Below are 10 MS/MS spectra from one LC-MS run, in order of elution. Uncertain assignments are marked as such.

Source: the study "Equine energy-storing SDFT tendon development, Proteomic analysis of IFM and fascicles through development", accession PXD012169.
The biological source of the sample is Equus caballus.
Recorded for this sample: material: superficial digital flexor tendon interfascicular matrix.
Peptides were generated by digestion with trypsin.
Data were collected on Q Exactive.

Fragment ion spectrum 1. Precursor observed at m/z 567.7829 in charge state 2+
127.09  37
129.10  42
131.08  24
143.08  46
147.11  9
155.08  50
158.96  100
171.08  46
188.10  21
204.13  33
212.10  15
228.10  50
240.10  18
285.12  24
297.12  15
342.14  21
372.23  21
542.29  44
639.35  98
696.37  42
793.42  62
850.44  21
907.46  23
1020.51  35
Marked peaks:
147.11: y1
204.13: y2
372.23: y4
542.29: y6
639.35: y7
696.37: y8
793.42: y9
850.44: y10
907.46: y11
1020.51: y12
228.10: b3
285.12: b4
342.14: b5
129.10: y1-18
127.09: internal-GP-28
143.08: internal-GP[Oxidation]-28
155.08: internal-GP
171.08: internal-GP[Oxidation]
212.10: internal-GGP
Putative IDs:
  GGP[Oxidation]GGPGPP[Oxidation]GPAGK | favoured, 75%
  none of these | outside chance, 25%

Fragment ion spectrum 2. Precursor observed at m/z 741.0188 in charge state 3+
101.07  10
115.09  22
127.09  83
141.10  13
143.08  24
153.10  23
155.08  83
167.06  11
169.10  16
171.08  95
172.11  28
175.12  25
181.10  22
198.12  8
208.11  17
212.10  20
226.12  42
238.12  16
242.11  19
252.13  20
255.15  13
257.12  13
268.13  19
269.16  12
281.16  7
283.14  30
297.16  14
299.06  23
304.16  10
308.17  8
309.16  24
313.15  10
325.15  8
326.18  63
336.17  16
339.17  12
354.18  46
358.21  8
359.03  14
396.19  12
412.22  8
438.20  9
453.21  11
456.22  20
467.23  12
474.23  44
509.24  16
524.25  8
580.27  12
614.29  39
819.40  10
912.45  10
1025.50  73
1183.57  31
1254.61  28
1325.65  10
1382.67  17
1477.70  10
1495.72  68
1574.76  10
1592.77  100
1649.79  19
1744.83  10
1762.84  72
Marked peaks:
175.12: y1
304.16: y2
181.10: y3^2+
242.11: b3
396.19: b5
1574.76: b18
101.07: immonium Q
Putative IDs:
  GSPGPTGTPGDTGPPGLQGMPGER as its M+1 isotope | uncertain, 45%
  none of these | uncertain, 55%

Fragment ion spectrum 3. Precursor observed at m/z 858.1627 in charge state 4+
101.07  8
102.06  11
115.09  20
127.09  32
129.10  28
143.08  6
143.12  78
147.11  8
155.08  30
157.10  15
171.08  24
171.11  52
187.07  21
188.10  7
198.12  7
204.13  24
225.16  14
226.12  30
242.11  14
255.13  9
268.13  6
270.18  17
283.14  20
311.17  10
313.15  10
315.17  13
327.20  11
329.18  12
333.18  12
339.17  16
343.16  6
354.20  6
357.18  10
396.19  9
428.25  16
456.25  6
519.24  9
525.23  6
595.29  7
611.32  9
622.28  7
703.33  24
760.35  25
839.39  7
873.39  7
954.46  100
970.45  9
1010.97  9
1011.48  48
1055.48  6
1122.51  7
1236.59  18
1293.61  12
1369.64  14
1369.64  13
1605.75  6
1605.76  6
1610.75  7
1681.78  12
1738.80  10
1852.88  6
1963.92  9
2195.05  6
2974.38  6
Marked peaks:
147.11: y1
204.13: y2
333.18: y3
519.24: y5
703.33: y7
760.35: y8
954.46: y10
1011.48: y11
1236.59: y13
1293.61: y14
1605.75: y18
2974.38: y33
171.11: b2
270.18: b3
327.20: b4
456.25: b5
129.10: y1-18
315.17: y3-18
343.16: y7-18^2+
839.39: y9-18
1122.51: y12-17
143.12: a2
428.25: a5
115.09: internal-AA-28
127.09: internal-GP-28
143.08: internal-AA
155.08: internal-GP
157.10: internal-VG
171.08: internal-P[Oxidation]G
187.07: internal-GE
198.12: internal-PQ-28
226.12: internal-PQ
242.11: internal-P[Oxidation]GA
268.13: internal-P[Oxidation]GP
283.14: internal-GPQ
313.15: internal-PAGS
339.17: internal-P[Oxidation]GPA
396.19: internal-P[Oxidation]GPAG
525.23: internal-PGPSGE
101.07: immonium Q
102.06: immonium E
Putative IDs:
  GLVGEP[Oxidation]GPAGSKGESGNKGEP[Oxidation]GAAGPQGPPGPSGEEGK | outside chance, 25%
  none of these | favoured, 75%

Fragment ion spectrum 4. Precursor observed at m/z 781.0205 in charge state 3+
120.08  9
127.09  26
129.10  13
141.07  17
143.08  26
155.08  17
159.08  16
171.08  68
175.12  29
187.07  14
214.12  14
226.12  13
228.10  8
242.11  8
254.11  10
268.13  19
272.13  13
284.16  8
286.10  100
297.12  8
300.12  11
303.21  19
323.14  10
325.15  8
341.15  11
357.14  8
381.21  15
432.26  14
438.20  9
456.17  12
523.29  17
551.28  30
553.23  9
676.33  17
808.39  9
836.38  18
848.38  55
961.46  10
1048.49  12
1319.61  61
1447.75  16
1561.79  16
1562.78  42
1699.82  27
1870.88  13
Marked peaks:
175.12: y1
303.21: y2
432.26: y3
676.33: y5
848.38: y7
961.46: y8
1048.49: y9
1319.61: y12
1699.82: y16
187.07: b2
300.12: b3
357.14: b4
159.08: a2
272.13: a3
268.13: internal-P[Oxidation]GP
284.16: internal-P[Oxidation]GL
286.10: internal-P[Oxidation]GD
325.15: internal-GPP[Oxidation]G
381.21: internal-PP[Oxidation]GL
438.20: internal-P[Oxidation]GPP[Oxidation]G
456.17: internal-P[Oxidation]GDP[Oxidation]G
551.28: internal-P[Oxidation]GPP[Oxidation]GL
553.23: internal-P[Oxidation]GDP[Oxidation]GP
Putative IDs:
  GEP[Oxidation]GDP[Oxidation]GPP[Oxidation]GLP[Oxidation]GTSIGDEDEKR | uncertain, 55%
  GEPGDP[Oxidation]GP[Oxidation]P[Oxidation]GLP[Oxidation]GTSIGDEDEKR | outside chance, 10%
  none of these | outside chance, 35%
The site of the modification is ambiguous.

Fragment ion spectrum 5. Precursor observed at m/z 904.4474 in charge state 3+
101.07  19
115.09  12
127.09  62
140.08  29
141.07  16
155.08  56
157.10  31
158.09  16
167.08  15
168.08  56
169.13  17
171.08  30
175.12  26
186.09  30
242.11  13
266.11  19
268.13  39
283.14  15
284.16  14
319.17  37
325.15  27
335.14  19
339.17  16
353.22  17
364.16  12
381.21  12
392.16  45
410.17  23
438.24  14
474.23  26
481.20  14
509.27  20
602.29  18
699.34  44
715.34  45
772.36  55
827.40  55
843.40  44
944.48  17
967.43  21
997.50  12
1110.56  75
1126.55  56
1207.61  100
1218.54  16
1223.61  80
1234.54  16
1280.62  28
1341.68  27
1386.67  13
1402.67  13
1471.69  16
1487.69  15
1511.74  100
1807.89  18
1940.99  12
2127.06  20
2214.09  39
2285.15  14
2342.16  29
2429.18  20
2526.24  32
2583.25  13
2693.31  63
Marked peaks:
175.12: y1
319.17: y3
602.29: y6
715.34: y7
772.36: y8
843.40: y9
1126.55: y12
1223.61: y13
1280.62: y14
1940.99: y21
2127.06: y23
2214.09: y24
2285.15: y25
2342.16: y26
2429.18: y27
2526.24: y28
2583.25: y29
186.09: b2
283.14: b3
168.08: b2-18
266.11: b3-17
410.17: b5-17
481.20: b6-17
967.43: b11-17
1218.54: b14-17
1471.69: b17-17
101.07: a1
158.09: a2
127.09: internal-GP-28
155.08: internal-GP
157.10: internal-VG
171.08: internal-P[Oxidation]G
242.11: internal-GPS
268.13: internal-GPP[Oxidation]
284.16: internal-P[Oxidation]GL
325.15: internal-GPP[Oxidation]G
339.17: internal-AGP[Oxidation]P
381.21: internal-PP[Oxidation]GL
509.27: internal-PP[Oxidation]GLAG
Putative IDs:
  QGPSGASGERGPPGPVGPP[Oxidation]GLAGP[Oxidation]PGESGR | outside chance, 30%
  QGPSGASGERGPPGPVGPP[Oxidation]GLAGPP[Oxidation]GESGR | outside chance, 15%
  QGPSGASGERGPP[Oxidation]GPVGPP[Oxidation]GLAGPPGESGR | outside chance, 10%
  QGPSGASGERGPP[Oxidation]GPVGPPGLAGP[Oxidation]PGESGR | outside chance, 5%
  none of these | uncertain, 40%
The site of the modification is ambiguous.

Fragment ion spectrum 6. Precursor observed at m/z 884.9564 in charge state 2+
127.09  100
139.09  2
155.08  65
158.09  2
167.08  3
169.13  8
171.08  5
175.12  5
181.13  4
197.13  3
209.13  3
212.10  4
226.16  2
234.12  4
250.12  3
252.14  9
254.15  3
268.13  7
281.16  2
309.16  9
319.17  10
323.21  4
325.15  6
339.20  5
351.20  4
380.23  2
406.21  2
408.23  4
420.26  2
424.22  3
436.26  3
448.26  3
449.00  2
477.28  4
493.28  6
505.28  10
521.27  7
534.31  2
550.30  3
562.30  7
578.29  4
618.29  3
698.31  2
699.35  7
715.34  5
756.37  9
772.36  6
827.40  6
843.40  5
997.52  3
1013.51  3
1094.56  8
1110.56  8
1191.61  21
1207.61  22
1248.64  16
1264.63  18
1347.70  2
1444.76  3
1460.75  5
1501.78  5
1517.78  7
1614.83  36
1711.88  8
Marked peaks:
175.12: y1
319.17: y3
618.29: y6
715.34: y7
772.36: y8
843.40: y9
1013.51: y11
1110.56: y12
1207.61: y13
1264.63: y14
1460.75: y16
1517.78: y17
1614.83: y18
1711.88: y19
155.08: b2
252.14: b3
309.16: b4
406.21: b5
505.28: b6
562.30: b7
158.09: y1-17
698.31: y7-17
234.12: b3-18
127.09: a2
281.16: a4
477.28: a6
534.31: a7
169.13: internal-PV-28
171.08: internal-P[Oxidation]G
197.13: internal-PV
254.15: internal-GPV
268.13: internal-GPP[Oxidation]
325.15: internal-GPP[Oxidation]G
339.20: internal-PGLA
351.20: internal-PGPV
408.23: internal-PGPVG
436.26: internal-PPGLA
448.26: internal-PPGPV
493.28: internal-PPGLAG
Putative IDs:
  GPPGPVGPPGLAGPP[Oxidation]GESGR | favoured, 75%
  none of these | outside chance, 25%

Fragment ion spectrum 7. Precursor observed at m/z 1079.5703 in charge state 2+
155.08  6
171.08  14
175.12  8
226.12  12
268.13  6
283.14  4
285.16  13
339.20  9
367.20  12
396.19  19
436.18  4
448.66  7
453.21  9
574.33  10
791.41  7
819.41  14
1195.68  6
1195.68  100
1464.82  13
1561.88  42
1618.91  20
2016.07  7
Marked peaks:
175.12: y1
574.33: y6
1195.68: y13
1464.82: y16
1561.88: y17
1618.91: y18
268.13: internal-P[Oxidation]GP
283.14: internal-GPQ
367.20: internal-PP[Oxidation]GV
396.19: internal-P[Oxidation]GPQ
453.21: internal-P[Oxidation]GPQG
Putative IDs:
  GSP[Oxidation]GPQGPP[Oxidation]GVPGPSGLIGITGAR | outside chance, 35%
  none of these | favoured, 65%

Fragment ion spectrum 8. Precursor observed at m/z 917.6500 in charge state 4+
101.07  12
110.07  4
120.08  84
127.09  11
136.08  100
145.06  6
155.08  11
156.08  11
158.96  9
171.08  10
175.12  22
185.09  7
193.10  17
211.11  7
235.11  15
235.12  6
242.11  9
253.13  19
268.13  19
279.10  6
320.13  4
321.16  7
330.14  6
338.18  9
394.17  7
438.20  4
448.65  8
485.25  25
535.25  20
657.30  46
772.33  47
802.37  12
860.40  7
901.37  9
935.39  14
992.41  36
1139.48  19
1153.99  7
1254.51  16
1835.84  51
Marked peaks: nothing assigned
Putative IDs: not identified

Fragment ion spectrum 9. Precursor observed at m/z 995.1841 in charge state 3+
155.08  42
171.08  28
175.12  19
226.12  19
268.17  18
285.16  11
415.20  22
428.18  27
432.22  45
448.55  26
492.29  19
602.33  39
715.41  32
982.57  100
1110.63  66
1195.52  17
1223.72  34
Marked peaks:
175.12: y1
432.22: y4
602.33: y6
715.41: y7
982.57: y10
1110.63: y12
1223.72: y13
155.08: b2
428.18: b5
1195.52: b14
415.20: y4-17
171.08: internal-P[Oxidation]G
226.12: internal-PQ
268.17: internal-PGI
Putative IDs:
  GPSGEP[Oxidation]GTAGPP[Oxidation]GTP[Oxidation]GPQGLLGAPGILGLP[Oxidation]GSR | outside chance, 30%
  none of these | favoured, 70%

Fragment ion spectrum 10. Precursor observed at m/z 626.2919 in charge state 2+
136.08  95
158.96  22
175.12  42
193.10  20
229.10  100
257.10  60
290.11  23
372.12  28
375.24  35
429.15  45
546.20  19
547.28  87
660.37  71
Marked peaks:
175.12: y1
375.24: y3
547.28: y5
660.37: y6
257.10: b2
372.12: b3
429.15: b4
229.10: a2
136.08: immonium Y
Putative IDs:
  C[Pyro-carbamidomethyl]LDGYIGDSIR | favoured, 75%
  none of these | outside chance, 25%